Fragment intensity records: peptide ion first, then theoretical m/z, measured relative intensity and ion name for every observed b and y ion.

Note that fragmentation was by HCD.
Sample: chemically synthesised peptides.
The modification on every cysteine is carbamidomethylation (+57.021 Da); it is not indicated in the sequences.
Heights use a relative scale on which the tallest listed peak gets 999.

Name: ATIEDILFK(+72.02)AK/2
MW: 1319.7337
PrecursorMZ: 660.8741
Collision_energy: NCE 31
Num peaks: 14
147.113 402 y1
218.150 495 y2
286.176 120 b3
415.219 168 b4
418.266 567 y3
518.290 28 y8^2
565.334 917 y4
678.419 474 y5
756.414 22 b7
791.503 256 y6
906.529 706 y7
1035.572 999 y8
1148.656 170 y9
1249.704 51 y10

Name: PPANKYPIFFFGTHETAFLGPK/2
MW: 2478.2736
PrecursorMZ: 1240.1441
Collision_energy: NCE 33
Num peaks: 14
147.113 503 y1
244.166 504 y2
301.187 758 y3
414.271 370 y4
561.340 331 y5
632.377 149 y6
733.424 410 y7
862.467 451 y8
999.526 299 y9
1100.573 161 y10
1157.595 999 y11
1304.663 604 y12
1451.732 464 y13
1598.800 775 y14

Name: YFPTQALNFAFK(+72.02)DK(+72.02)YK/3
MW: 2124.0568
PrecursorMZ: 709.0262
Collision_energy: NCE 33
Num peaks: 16
147.113 279 y1
310.176 212 y2
311.139 211 b2
413.221 136 y5^2
486.755 233 y6^2
510.292 248 y3
625.319 863 y4
708.335 207 b6
709.372 480 y10^2
821.419 219 b7
825.435 650 y5
972.504 999 y6
1043.541 490 y7
1190.609 201 y8
1304.652 182 y9
1488.773 96 y11

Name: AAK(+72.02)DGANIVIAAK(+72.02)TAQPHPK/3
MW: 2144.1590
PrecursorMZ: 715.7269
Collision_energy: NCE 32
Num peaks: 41
143.081 439 b2
147.113 625 y1
244.166 833 y2
293.645 11 b6^2
303.672 15 y5^2
343.198 999 b3
350.667 28 b7^2
381.224 174 y3
389.714 16 y7^2
407.209 391 b8^2
456.743 160 b9^2
458.225 86 b4
478.277 681 y4
489.772 22 y8^2
513.285 223 b10^2
548.803 22 b11^2
560.809 21 y10^2
584.322 29 b12^2
586.283 140 b6
606.336 157 y5
617.351 75 y11^2
666.885 86 y12^2
677.373 613 y6
700.326 391 b7
770.422 233 b15^2
778.421 831 y7
813.410 401 b8
815.967 29 y15^2
844.478 67 y16^2
901.992 197 y17^2
912.479 154 b9
978.537 475 y8
1002.050 14 y18^2
1049.574 814 y9
1096.600 68 b11
1120.611 821 y10
1167.637 44 b12
1332.763 272 y12
1445.848 14 y13
1539.838 11 b15
1559.890 21 y14

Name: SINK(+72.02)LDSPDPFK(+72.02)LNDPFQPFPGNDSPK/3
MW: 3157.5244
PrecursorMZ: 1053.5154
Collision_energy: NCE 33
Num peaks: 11
147.113 445 y1
201.123 466 b2
244.166 331 y2
258.145 301 b4^2
315.166 375 b3
515.282 271 b4
714.342 806 y7
861.410 192 y8
958.463 999 y9
1042.505 174 b9
1330.643 254 y12

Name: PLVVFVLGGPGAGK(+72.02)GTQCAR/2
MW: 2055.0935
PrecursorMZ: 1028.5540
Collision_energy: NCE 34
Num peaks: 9
175.119 194 y1
211.144 999 b2
310.213 971 b3
409.281 467 b4
556.349 406 b5
655.418 164 b6
949.452 53 y8
1231.585 598 y12
1288.606 470 y13

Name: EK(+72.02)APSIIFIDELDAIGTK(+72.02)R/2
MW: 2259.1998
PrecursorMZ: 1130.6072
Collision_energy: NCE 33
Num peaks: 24
175.119 115 y1
330.166 329 b2
375.235 46 y2
401.203 386 b3
476.283 45 y3
533.304 327 y4
585.288 12 b5
646.388 112 y5
698.372 49 b6
717.425 581 y6
811.456 31 b7
832.452 201 y7
930.509 9 y16^2
945.536 164 y8
958.524 12 b8
1074.579 370 y9
1189.606 606 y10
1302.690 465 y11
1449.758 999 y12
1562.842 654 y13
1675.927 94 y14
1762.958 70 y15
1860.011 388 y16
1931.048 82 y17

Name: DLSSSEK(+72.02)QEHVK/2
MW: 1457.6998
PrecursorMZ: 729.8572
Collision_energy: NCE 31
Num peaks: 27
147.113 426 y1
229.118 999 b2
246.181 256 y2
316.150 281 b3
383.240 290 y3
403.182 54 b4
420.732 68 y6^2
474.219 43 b8^2
490.214 10 b5
512.283 196 y4
528.770 263 y8^2
572.286 316 y9^2
615.802 660 y10^2
619.257 3 b6
640.341 347 y5
656.804 18 b11^2
672.344 108 y11^2
819.373 25 b7
840.457 244 y6
947.432 34 b8
969.500 209 y7
1056.532 433 y8
1076.474 24 b9
1143.564 471 y9
1213.533 40 b10
1230.596 501 y10
1312.602 21 b11

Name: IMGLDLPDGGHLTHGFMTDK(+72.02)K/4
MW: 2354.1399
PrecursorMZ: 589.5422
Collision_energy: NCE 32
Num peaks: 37
147.113 135 y1
245.132 274 b2
302.153 207 b3
347.229 609 y2
347.676 11 y5^2
415.237 16 b4
421.210 3 y6^2
462.256 54 y3
486.578 11 b14^3
500.914 25 y13^3
518.250 93 y8^2
530.264 65 b5
539.256 34 y14^3
554.608 6 b16^3
563.304 129 y4
568.774 30 y9^2
571.607 380 y15^3
609.302 50 y16^3
643.348 3 b6
660.834 9 b13^2
685.339 27 y18^3
693.845 19 y11^2
694.344 120 y5
704.346 44 y19^3
722.356 22 y12^2
750.867 193 y13^2
808.380 158 y14^2
841.412 9 y6
856.907 999 y15^2
898.434 115 y7
912.450 2 b9
913.449 99 y16^2
969.471 2 b10
970.962 53 y17^2
1035.493 33 y8
1056.015 2 y19^2
1136.541 9 y9

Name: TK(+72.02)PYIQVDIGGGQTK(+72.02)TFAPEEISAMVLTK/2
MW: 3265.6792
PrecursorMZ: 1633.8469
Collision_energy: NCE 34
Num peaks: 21
147.113 40 y1
248.160 157 y2
302.171 717 b2
361.245 266 y3
399.224 105 b3
460.313 143 y4
562.287 156 b4
591.353 212 y5
662.391 111 y6
675.371 127 b5
749.423 431 y7
803.430 82 b6
862.507 137 y8
902.498 52 b7
991.549 98 y9
1017.525 83 b8
1217.645 999 y11
1288.682 432 y12
1435.750 178 y13
1536.798 171 y14
1736.914 56 y15

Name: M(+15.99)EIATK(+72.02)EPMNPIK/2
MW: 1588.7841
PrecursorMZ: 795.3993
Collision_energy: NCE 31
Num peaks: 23
147.113 500 y1
260.197 88 y2
277.085 999 b2
357.250 688 y3
390.169 793 b3
446.210 86 b7^2
461.206 159 b4
471.293 224 y4
560.257 17 b9^2
562.254 42 b5
565.300 20 y9^2
602.333 30 y5
657.360 35 y11^2
699.386 749 y6
762.370 91 b6
828.428 198 y7
988.466 8 b8
1028.544 205 y8
1119.506 30 b9
1129.592 620 y9
1200.629 460 y10
1313.713 260 y11
1442.756 12 y12

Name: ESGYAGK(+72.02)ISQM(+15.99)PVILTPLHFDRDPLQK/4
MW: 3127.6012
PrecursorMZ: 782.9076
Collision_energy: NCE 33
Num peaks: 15
147.113 372 y1
217.082 109 b2
274.103 141 b3
275.171 232 y2
485.308 999 y4
578.299 164 y9^2
683.367 153 y11^2
704.366 80 b19^3
756.436 75 y6
765.341 88 b7
871.463 170 y7
945.036 360 y16^2
1018.532 279 y8
1155.591 175 y9
1182.641 142 y20^2